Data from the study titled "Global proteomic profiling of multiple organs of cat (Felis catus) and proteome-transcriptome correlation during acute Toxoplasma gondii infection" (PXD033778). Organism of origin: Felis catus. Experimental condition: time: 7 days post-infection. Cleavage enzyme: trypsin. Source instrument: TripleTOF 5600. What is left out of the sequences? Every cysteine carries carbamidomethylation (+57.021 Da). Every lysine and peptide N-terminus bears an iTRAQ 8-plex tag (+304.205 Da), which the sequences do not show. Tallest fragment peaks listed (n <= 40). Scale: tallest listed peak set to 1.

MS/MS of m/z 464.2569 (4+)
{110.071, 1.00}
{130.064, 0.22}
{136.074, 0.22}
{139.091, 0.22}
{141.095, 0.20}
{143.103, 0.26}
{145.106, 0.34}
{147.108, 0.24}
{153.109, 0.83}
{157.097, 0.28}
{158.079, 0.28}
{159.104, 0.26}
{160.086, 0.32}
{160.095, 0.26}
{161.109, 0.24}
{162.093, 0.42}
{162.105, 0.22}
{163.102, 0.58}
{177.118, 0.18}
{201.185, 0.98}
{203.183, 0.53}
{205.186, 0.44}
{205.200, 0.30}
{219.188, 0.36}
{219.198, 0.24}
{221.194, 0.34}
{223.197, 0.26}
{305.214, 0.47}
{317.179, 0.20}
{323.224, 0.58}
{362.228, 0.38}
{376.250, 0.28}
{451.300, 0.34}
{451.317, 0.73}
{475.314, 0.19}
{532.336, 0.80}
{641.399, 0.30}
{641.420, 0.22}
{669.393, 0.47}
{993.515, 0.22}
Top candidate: GIGHFCQEAVK (confidence 99%)
PTMs: only the fixed ones | Monoisotopic mass: 1853.0079 Da | Error: -5.1 ppm | Matched intensity: 25% | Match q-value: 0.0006 | Protein: L-serine deaminase (SDSL, A0ABI7XTK5) | Residues: 51-61 | Precursor neutral mass: 1852.998 Da | Order not fixed by the main ion series: F5-V10
Assigned peaks: immonium H = 110.071, b1 = 362.228, y1 = 451.317, b2 = 475.314, b3 = 532.336, a4 = 641.399, b4 = 669.393